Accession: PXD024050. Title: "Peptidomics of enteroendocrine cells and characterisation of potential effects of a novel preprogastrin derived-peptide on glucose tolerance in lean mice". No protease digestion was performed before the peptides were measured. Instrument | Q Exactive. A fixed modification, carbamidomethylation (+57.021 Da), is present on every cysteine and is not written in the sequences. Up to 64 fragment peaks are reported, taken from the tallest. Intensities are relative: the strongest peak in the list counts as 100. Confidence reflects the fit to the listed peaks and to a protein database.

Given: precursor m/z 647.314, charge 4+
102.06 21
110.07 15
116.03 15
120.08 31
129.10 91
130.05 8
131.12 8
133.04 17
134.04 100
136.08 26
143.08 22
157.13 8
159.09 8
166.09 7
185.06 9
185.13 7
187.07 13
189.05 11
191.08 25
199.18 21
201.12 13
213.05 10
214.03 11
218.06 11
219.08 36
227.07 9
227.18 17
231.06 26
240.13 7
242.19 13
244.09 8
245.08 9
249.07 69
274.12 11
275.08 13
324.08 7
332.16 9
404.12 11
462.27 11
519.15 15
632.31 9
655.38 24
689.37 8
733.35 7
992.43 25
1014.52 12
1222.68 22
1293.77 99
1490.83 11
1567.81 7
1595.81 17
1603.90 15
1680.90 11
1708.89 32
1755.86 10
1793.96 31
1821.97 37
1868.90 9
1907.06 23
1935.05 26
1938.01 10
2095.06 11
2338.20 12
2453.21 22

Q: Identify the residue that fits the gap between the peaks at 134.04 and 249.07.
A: The match is aspartate (D): gap 115.03, residue mass 115.03.

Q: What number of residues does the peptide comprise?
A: It contains 24 residues.

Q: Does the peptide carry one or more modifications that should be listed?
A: The answer is no.

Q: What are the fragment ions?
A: 134.04 y(1) +D, 249.07 y(2) +D, 219.08 b(2) +SM, 332.16 b(3) +I, 733.35 b(7), 992.43 b(10) +SGD, 1595.81 b(15), 1708.89 b(16) +L, 1821.97 b(17) +L, 1935.05 b(18) +L, 2453.21 b(23), 116.03 y(1)-H2O, 231.06 y(2)-H2O, 191.08 a(2), 1567.81 a(15), 1680.90 a(16), 1907.06 a(18), 244.09 internal GGE, 275.08 internal CGG, 404.12 internal CGGE, 102.06 Imm-E, 133.04 Imm-C(cam), 136.08 Imm-Y

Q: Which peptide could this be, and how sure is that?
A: SMIKGDTSGDYKKALLLLCGGEDD [99%]